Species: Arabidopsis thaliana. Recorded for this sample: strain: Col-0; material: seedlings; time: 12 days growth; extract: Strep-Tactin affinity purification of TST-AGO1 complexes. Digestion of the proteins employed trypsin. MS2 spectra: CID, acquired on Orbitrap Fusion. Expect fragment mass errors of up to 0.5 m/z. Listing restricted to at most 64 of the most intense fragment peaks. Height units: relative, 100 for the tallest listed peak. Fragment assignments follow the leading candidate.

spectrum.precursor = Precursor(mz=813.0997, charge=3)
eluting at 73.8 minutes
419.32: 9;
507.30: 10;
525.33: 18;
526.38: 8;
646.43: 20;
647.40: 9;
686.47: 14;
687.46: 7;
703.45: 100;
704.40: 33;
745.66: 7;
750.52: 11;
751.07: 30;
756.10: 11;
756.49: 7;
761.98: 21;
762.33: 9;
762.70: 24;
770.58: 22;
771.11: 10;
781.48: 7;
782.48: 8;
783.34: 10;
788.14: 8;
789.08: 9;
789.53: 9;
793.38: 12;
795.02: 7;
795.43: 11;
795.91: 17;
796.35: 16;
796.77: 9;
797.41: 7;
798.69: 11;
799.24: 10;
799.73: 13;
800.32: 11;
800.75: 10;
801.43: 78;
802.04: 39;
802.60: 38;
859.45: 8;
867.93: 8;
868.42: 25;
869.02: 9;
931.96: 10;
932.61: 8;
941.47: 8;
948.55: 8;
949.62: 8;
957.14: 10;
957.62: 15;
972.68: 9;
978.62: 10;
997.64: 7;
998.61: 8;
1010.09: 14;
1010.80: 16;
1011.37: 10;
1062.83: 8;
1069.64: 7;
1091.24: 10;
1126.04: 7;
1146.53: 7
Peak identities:
y4 419.32
y6 646.43
y7 703.45
y10 972.68
y19^2+ 957.14
b6 525.33
b11 978.62
b16^2+ 761.98
b18^2+ 867.93
b21^2+ 1010.09
b24^2+ 1146.53
y11-NH3 1069.64
b6-H2O 507.30
b6 isotope 526.38
y6 isotope 647.40
y7 isotope 704.40
Best hit: GLSGPLPADVAMELNGVLGNLNGTK
Estimated probability: 90%
Other contenders: none
Mods: none; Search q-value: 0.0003; Protein match: SUPPRESSOR-OF-WHITE-APRICOT/SURP RNA-binding domain containing protein 1 (SWAP1, O49570); Protein positions: 262-286; Species: Arabidopsis thaliana; Observed mass: 2436.277 Da